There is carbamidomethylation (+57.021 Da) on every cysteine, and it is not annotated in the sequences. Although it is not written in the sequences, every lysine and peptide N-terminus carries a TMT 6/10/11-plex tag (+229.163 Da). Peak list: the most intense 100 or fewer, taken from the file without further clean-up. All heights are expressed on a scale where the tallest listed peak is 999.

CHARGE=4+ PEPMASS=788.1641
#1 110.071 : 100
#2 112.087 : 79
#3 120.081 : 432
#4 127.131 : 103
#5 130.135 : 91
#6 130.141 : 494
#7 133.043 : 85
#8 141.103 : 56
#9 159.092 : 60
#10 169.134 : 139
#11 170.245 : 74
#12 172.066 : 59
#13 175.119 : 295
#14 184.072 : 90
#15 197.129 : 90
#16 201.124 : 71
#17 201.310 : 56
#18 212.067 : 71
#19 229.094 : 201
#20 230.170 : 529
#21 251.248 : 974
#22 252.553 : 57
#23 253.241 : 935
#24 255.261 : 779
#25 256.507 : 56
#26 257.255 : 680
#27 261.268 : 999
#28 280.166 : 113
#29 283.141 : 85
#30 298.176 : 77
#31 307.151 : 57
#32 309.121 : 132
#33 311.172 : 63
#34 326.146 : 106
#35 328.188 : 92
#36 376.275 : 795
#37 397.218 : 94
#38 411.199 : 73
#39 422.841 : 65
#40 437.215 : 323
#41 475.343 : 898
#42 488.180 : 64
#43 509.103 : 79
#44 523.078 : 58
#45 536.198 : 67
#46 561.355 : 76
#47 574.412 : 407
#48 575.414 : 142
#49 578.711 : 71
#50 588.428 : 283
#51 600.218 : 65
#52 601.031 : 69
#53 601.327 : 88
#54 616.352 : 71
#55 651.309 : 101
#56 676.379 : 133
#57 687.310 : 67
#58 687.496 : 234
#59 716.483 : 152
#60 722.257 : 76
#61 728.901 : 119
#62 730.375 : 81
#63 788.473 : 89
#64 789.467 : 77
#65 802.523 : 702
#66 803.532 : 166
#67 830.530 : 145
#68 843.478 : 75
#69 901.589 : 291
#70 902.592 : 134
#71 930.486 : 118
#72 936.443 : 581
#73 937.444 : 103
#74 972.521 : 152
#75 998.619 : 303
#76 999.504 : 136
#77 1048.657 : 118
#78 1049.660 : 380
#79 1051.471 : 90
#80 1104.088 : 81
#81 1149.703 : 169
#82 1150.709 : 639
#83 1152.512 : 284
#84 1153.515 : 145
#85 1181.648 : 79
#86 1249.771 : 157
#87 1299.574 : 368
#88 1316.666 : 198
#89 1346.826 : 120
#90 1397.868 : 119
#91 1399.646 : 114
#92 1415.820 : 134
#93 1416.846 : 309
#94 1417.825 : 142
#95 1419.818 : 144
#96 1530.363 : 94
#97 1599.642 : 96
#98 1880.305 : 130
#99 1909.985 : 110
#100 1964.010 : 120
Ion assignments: y1 +K at 376.28; y2 +V at 475.34; y3 +L at 588.43; y4 +Q at 716.48; y5 +N at 830.53; y7 +PA at 998.62; b3 +AYH at 601.33; b4 +E at 730.38; b6 +SL at 930.49; b10 at 1316.67; b7-H2O at 999.50; imm(H) at 110.07; imm(F) at 120.08; imm(C(cam)) at 133.04; intact tag at 230.17; tag reporter at 127.13; tag reporter at 130.14; tag reporter at 130.14
Hits: {"AYHESLSVAEITNACFEPANQLVK": "90%"}
Molecular formula: C134[13C]8H223N33[15N]2O43S | Share of listed intensity explained: 24% | Backbone bonds with an ion: 10 of 23 | Observed mass: 3148.627 Da | Residues the ladder does not order: A1-H3, S5-L6, S7-E10, I11-E17, P18-A19

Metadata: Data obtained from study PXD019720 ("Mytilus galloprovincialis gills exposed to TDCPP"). This one is from Mytilus galloprovincialis. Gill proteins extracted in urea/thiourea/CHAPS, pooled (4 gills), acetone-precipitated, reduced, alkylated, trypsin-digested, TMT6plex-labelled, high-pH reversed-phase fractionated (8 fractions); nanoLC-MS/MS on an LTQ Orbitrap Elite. The sample: run type: fraction series; material: gills; mixed conditions: control, solvent control (acetone) and TDCPP 10 µg/L at 7 and 28 days; extract: high pH reversed-phase peptide fraction; fraction: fraction 5. The proteins underwent trypsin digestion. Acquired on LTQ Orbitrap Elite.